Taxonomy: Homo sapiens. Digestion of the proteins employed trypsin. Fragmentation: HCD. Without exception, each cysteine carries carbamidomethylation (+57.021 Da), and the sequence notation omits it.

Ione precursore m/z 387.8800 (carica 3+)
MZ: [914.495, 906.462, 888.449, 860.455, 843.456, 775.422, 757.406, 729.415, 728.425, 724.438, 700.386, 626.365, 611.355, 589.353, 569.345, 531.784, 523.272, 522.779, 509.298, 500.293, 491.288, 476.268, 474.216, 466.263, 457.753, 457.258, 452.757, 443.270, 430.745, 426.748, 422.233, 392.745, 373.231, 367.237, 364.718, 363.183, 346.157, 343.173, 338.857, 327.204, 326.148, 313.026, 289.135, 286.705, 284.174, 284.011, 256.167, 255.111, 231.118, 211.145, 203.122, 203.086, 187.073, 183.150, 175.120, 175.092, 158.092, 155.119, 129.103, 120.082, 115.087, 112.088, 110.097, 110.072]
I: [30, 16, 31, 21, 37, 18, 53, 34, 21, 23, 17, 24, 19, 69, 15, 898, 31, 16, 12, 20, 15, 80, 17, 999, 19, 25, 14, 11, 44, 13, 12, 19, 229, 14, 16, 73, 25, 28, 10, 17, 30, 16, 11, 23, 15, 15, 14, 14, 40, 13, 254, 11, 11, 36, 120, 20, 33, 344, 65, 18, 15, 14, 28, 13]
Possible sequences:
1) VMADRIIGMR	99%
Mods: none
Calculated monoisotopic mass: 1160.6158 Da
Error: +2.0 ppm
Matched intensity: 75%
Bonds covered: 8 of 9
Source protein: Aspartate aminotransferase, mitochondrial (GOT2, P00505)
Position in protein: 346-355
Measured neutral mass: 1160.618 Da
Assignments: imm(R-NH3) (112.09) | y1-NH3 (158.09) | MA-CO internal (175.09) | y1 (175.12) | AD internal (187.07) | MA internal (203.09) | a2 (203.12) | b2 (231.12) | y2-NH3 (289.14) | ADR internal (343.17) | y3-NH3 (346.16) | y3 (363.18) | y6-NH3++ (364.72) | y6++ (373.23) | y7-NH3++ (422.23) | y7++ (430.75) | y8-H2O++ (457.26) | y8-NH3++ (457.75) | y8++ (466.26) | MADR internal (474.22) | y4 (476.27) | y9-H2O++ (522.78) | y9-NH3++ (523.27) | y9++ (531.78) | y5 (589.35) | y6-NH3 (728.43) | y7-NH3 (843.46) | y8-NH3 (914.50)